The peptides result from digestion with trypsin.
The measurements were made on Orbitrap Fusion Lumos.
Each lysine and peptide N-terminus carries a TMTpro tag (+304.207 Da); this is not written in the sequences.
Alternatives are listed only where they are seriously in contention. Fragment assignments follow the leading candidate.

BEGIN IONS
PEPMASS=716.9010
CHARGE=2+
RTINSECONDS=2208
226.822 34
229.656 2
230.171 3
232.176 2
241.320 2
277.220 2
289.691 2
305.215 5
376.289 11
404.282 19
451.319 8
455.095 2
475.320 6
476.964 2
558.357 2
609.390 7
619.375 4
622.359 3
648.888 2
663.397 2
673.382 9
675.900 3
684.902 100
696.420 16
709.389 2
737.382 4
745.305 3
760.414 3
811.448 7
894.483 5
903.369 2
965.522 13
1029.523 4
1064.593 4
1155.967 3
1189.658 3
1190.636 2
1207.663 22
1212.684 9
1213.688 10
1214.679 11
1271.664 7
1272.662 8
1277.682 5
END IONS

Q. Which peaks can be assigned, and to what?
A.
* 451.319 = y1 +K
* 609.390 = y3 +GT
* 696.420 = y4 +S
* 811.448 = y5 +D
* 1029.523 = y7 +AM[Oxidation]
* 404.282 = b1 +V
* 475.320 = b2 +A
* 622.359 = b3 +M[Oxidation]
* 737.382 = b4 +D
* 894.483 = y6-CH4SO
* 965.522 = y7-CH4SO
* 558.357 = b3-CH4SO
* 673.382 = b4-CH4SO
* 760.414 = b5-CH4SO
* 376.289 = a1
* 709.389 = a4
* 684.902 = parent-CH4SO^2
* 305.215 = whole tag

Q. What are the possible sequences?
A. VAM[Oxidation]DSGTK
Chance of being right: 0.99

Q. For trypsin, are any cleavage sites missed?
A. Count: 0.

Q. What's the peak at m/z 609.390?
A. The annotation at m/z 609.390 is y3, which stands for the last 3 residues (GTK), charge 1+.

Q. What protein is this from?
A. Prepilin-type N-terminal cleavage/methylation domain-containing protein (Bd2725, Q6MJP5), residues 40 to 47.